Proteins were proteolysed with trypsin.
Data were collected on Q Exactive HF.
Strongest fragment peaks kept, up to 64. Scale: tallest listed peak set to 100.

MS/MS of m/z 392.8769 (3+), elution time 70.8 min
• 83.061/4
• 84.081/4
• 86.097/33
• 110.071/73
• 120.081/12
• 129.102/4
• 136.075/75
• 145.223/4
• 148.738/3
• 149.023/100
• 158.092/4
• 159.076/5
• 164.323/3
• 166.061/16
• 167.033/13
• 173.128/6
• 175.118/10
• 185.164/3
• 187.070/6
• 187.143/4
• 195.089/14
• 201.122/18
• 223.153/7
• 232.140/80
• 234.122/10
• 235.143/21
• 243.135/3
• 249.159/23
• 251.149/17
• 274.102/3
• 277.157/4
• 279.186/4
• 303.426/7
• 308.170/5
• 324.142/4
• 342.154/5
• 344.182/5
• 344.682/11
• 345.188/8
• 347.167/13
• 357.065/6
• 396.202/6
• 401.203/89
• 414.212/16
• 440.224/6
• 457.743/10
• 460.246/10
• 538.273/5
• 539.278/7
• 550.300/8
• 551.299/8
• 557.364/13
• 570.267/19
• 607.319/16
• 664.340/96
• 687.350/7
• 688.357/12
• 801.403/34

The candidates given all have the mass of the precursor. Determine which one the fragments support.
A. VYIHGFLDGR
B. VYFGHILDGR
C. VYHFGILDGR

Choice A (VYIHGFLDGR). The matched b and y ions number 10 for A, 6 for B and 6 for C.

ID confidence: 0.99
Marked peaks:
175.118 → y1+
232.140 → y2+
347.167 → y3+
460.246 → y4+
607.319 → y5+
664.340 → y6+
801.403 → y7+
401.203 → y7++
457.743 → y8++
539.278 → y9++
158.092 → y1-NH3+
235.143 → a2+
195.089 → int. HG
223.153 → int. IH-CO
249.159 → int. YI-CO
251.149 → int. IH
277.157 → int. YI
308.170 → int. IHG
342.154 → int. HGF
414.212 → int. YIH
86.097 → immonium L/I
110.071 → immonium H
120.081 → immonium F
136.075 → immonium Y